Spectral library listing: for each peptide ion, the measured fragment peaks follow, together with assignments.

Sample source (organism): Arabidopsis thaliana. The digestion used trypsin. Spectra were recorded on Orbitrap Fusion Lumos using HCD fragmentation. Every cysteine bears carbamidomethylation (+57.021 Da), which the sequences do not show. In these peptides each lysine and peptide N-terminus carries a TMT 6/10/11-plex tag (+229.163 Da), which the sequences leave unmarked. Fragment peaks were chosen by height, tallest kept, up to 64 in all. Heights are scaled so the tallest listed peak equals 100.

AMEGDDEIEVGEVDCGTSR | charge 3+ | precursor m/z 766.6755
(110.071 8)
(148.627 5)
(148.636 8)
(148.645 18)
(148.654 9)
(148.663 8)
(148.671 5)
(175.119 10) y1+
(178.313 24)
(187.072 5) internal-EG
(230.170 31) intact tag
(243.134 6) internal-EI
(245.077 6) internal-DE
(248.181 6)
(253.021 5)
(286.140 5) internal-EVG
(343.255 10)
(361.725 5)
(376.277 31)
(402.248 5)
(420.221 5) y4+
(432.252 8) b2+
(472.297 5)
(489.208 6)
(489.361 10)
(520.329 7)
(561.291 7) b3+
(571.271 6)
(580.252 27) y5+
(585.382 5)
(617.291 6)
(685.903 9)
(695.279 22) y6+
(701.439 5)
(702.887 7)
(713.939 25)
(722.442 11)
(730.375 9)
(733.340 20) b5+
(734.425 18)
(734.926 19)
(758.382 6)
(794.349 18) y7+
(842.466 8)
(844.418 13)
(848.369 32) b6+
(899.012 7)
(915.457 10)
(923.391 8) y8+
(949.416 9) a7+
(977.411 100) b7+
(980.412 58) y9+
(990.516 7)
(1016.503 6)
(1042.468 6)
(1079.482 19) y10+
(1089.521 5)
(1090.498 20) b8+
(1125.593 10)
(1126.593 10)
(1208.525 17) y11+
(1219.537 28) b9+
(1375.644 6)
(1376.646 8)
Match confidence: firm

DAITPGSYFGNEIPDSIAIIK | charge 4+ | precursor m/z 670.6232
(120.081 18) F immonium
(136.076 26) Y immonium
(157.134 7) internal-AI-CO
(172.072 5) internal-GN
(178.307 12)
(178.317 5)
(185.128 3) internal-AI
(199.180 3)
(213.087 11) internal-PD
(224.103 8) internal-PGS-H2O
(230.170 8) intact tag
(242.114 6) internal-PGS
(244.093 5) internal-NE
(245.183 3) y2++
(282.109 18) internal-PDS-H2O
(284.087 4)
(300.119 20) internal-PDS
(301.115 13) internal-GNE
(367.198 6)
(375.273 4)
(376.276 75) y1+
(385.209 5)
(395.193 6)
(413.204 4) internal-IPDS
(416.235 10) b2+
(427.235 3)
(448.184 6) internal-FGNE
(456.246 5)
(466.230 4)
(484.242 8) internal-PDSIA
(488.358 5)
(489.361 100) y2+
(508.768 5)
(516.246 3)
(529.319 32) b3+
(543.343 3) y8++
(586.339 4)
(597.325 5) internal-PDSIAI
(602.445 49) y3+
(612.357 14) b4-H2O+
(630.367 85) b4+
(673.482 39) y4+
(723.314 3)
(732.856 4)
(741.360 23)
(784.441 9) b6+
(786.567 4) y5+
(835.333 3)
(852.354 8)
(853.463 22) b7-H2O+
(871.474 25) b7+
(873.599 5) y6+
(914.589 4)
(965.439 6)
(1006.545 4) a8+
(1016.525 9) b8-H2O+
(1034.536 23) b8+
(1085.677 29) y8+
(1181.604 7) b9+
(1238.628 4) b10+
(1481.713 7) b12+
(1482.712 7) b12+ isotope
(1594.792 9) b13+
(1957.773 4)
Match confidence: firm

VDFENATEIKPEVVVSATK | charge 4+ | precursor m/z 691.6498
(110.071 8)
(136.076 8)
(178.313 100)
(183.150 7)
(227.102 8) internal-PE
(230.170 35) intact tag
(248.181 7)
(326.172 16) internal-PEV
(343.255 7)
(376.277 53) y1+
(377.226 8)
(425.241 11) internal-PEVV
(441.748 12)
(447.314 23)
(453.233 8)
(471.311 7)
(477.266 10)
(477.324 42) y2+
(486.273 21)
(487.782 12)
(490.628 11)
(504.335 30)
(527.376 9)
(529.965 12)
(545.277 9)
(548.362 28) y3+
(559.274 8)
(575.334 13)
(587.323 16)
(591.335 8) b3+
(600.396 13) internal-EIK
(606.309 8)
(617.385 9) y4-H2O+
(635.394 51) y4+
(643.865 12)
(644.363 16)
(649.370 30)
(657.452 9)
(664.365 51)
(671.005 7)
(678.377 9)
(720.379 26) b4+
(734.461 24) y5+
(734.871 16)
(758.483 9) y10++
(773.426 13)
(777.450 27)
(789.455 7)
(794.441 9) b10-H2O++
(794.942 12) b10-NH3++
(802.947 8)
(803.450 74) b10++
(834.421 23) b5+
(900.496 10)
(905.457 12) b6+
(916.499 22) b12++
(961.484 7)
(966.031 25) b13++
(971.536 34)
(1015.567 32) b14++
(1056.084 8)
(1070.605 10)
(1184.647 14)
(1248.641 8) b9+
Match confidence: firm